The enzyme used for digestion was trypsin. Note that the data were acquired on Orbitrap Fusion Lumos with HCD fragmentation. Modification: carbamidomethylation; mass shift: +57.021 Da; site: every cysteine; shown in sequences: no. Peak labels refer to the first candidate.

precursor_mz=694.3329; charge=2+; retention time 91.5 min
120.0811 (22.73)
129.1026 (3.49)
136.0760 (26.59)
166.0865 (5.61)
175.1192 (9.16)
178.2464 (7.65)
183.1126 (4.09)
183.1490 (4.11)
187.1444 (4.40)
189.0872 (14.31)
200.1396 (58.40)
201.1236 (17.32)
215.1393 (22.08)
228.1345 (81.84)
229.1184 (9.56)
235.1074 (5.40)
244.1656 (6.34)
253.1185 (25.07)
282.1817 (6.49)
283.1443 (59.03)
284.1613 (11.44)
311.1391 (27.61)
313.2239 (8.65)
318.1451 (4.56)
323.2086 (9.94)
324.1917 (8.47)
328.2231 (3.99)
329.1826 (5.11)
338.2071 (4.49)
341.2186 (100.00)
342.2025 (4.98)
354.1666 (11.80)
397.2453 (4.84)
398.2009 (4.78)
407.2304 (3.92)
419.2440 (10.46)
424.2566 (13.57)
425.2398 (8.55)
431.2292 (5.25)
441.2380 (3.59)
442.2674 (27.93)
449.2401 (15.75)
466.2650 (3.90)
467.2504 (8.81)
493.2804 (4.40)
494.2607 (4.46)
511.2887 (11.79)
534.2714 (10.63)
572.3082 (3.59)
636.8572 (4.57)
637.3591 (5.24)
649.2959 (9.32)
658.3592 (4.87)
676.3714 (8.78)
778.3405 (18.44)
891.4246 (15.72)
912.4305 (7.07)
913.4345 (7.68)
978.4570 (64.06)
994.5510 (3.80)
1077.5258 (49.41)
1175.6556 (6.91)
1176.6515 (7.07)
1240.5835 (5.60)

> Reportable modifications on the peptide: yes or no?
No, there is none to report.

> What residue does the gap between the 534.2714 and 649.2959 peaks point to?
The gap equals 115.0245 and corresponds to aspartate (D), which has a residue mass of 115.0269.

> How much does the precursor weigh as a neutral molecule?
That works out to 1386.651 Da: (m/z − 1.00728) × 2.

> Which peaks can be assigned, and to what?
y1	175.1192
y3	419.2440
y4	534.2714
y5	649.2959
y6	778.3405
y7	891.4246
y8	978.4570
y9	1077.5258
y10	1240.5835
b2	311.1391
a2	283.1443
immonium F	120.0811
immonium Y	136.0760

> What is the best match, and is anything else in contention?
FYVSLEDDLMR
Confidence: 99%
Close rivals: none

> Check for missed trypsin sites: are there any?
Zero missed sites.